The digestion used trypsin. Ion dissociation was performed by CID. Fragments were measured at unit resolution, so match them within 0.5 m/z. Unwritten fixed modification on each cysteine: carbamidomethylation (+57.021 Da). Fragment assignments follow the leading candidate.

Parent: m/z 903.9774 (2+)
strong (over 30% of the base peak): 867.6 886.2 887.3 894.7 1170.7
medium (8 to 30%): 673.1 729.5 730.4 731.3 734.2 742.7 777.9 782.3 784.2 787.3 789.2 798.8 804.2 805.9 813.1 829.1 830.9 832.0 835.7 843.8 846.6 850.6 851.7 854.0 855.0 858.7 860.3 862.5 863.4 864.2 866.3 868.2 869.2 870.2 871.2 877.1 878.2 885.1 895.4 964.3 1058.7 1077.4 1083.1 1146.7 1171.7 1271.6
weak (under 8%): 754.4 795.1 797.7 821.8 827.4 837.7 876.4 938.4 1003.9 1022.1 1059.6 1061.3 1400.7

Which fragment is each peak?
y_7 730.4
b_7 734.2
b_8 863.4
b_8 13C 864.2
parent-H2O++ 894.7
b_10 1077.4
y_11 1170.7
y_11 13C 1171.7
y_12 1271.6
y_13 1400.7

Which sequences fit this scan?
1) GSVYETPETLGATQLLK, 99%

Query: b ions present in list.
b7, b8 and b10.

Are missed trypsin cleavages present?
Missed cleavages: none.